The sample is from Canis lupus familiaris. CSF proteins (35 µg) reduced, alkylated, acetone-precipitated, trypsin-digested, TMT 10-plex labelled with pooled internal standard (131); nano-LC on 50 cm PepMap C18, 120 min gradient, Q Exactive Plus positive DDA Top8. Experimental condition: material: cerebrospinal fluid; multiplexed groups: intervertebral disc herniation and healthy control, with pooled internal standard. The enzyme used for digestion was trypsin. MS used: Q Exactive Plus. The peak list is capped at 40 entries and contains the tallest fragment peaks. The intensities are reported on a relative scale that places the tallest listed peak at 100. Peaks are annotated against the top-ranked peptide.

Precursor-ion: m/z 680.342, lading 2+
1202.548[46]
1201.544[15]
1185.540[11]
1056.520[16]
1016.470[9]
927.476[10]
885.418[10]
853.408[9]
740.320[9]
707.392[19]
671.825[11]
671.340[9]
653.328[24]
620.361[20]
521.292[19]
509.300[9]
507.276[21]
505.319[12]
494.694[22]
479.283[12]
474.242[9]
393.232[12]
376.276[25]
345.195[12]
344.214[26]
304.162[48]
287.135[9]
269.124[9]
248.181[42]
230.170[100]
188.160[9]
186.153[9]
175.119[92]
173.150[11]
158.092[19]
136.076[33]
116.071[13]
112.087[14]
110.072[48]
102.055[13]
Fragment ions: 175.119 (y1); 304.162 (y2); 740.320 (y6); 853.408 (y7); 1016.470 (y8); 344.214 (b1); 507.276 (b2); 620.361 (b3); 707.392 (b4); 927.476 (b6); 1056.520 (b7); 158.092 (y1-NH3); 287.135 (y2-NH3); 479.283 (a2); 671.340 (precursor-H2O++); 671.825 (precursor-NH3++); 102.055 (Imm-E); 112.087 (Imm-R-NH3); 136.076 (Imm-Y); 230.170 (intact tag)
Candidate: (+229.16)-NYLSYGEER (99%)
Intensity explained: 58%; Bond coverage: 7 of 8; Residues whose order the peaks leave open: Y5-G6